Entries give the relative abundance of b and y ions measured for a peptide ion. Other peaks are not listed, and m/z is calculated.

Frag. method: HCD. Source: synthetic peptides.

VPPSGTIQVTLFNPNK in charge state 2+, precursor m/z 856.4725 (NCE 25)
197.128 14 b2
358.208 6 y3
472.251 3 y4
539.282 1 b6
619.320 2 y5
652.366 3 b7
732.404 2 y6
758.412 13 y14^2
780.425 2 b8
806.938 100 y15^2
833.452 4 y7
879.493 3 b9
932.520 2 y8
1060.579 4 y9
1173.663 2 y10
1240.694 2 b12
1331.732 2 y12
1354.737 3 b13
1418.764 2 y13
1515.817 31 y14

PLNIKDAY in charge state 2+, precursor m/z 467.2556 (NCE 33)
182.081 75 y1
211.144 62 b2
253.118 17 y2
325.187 71 b3
341.200 17 b6^2
368.145 3 y3
376.719 17 b7^2
438.271 16 b4
496.240 100 y4
609.324 28 y5
681.393 9 b6
723.367 56 y6
752.430 9 b7
836.451 34 y7

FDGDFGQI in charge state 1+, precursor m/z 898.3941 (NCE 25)
260.160 32 y2
263.103 18 b2
317.182 15 y3
320.124 17 b3
435.151 79 b4
464.250 30 y4
582.219 54 b5
639.241 29 b6
767.299 100 b7

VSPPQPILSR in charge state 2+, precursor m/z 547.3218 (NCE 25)
187.108 1 b2
405.745 2 y7^2
454.272 100 y8^2
497.788 3 y9^2
585.372 2 y5
810.483 4 y7
907.536 3 y8

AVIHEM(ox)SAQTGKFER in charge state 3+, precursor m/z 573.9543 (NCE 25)
636.346 20 y5
650.304 60 y11^2
718.833 100 y12^2
737.394 40 y6
775.375 60 y13^2